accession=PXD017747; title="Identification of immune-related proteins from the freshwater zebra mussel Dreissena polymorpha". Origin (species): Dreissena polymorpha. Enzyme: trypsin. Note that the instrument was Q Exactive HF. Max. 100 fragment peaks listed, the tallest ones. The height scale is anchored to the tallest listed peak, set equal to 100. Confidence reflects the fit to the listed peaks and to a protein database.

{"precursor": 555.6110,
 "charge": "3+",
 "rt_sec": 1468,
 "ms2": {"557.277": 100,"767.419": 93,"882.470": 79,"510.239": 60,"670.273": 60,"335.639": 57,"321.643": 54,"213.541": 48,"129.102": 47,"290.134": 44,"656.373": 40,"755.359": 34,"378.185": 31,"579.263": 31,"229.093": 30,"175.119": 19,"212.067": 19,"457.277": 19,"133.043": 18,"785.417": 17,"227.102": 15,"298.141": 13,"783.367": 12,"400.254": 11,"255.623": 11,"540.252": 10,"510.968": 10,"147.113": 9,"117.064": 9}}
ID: TRHDC(+57.02)IPEAQGPGVK, probability 0.99
PTMs: carbamidomethylation on C5 | Explained intensity: 49% | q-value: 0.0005 | Protein: Maltase (DPMN_083432, A0A9D3Y8W0) | Protein's organism: Dreissena polymorpha | Precursor neutral mass: 1663.811 Da | Order not fixed by the main ion series: T1-D4, A9-Q10, P12-V14
Matched peaks: 882.470 (y9) | 510.239 (b4) | 670.273 (b5) | 335.639 (b5²⁺) | 129.102 (y1-H2O) | 656.373 (y7) | 378.185 (b3-NH3) | 457.277 (y5) | 133.043 (Imm-C(cam)) | 785.417 (y8) | 227.102 (int(PE)) | 298.141 (int(PEA)) | 400.254 (y4) | 255.623 (b4²⁺) | 147.113 (y1)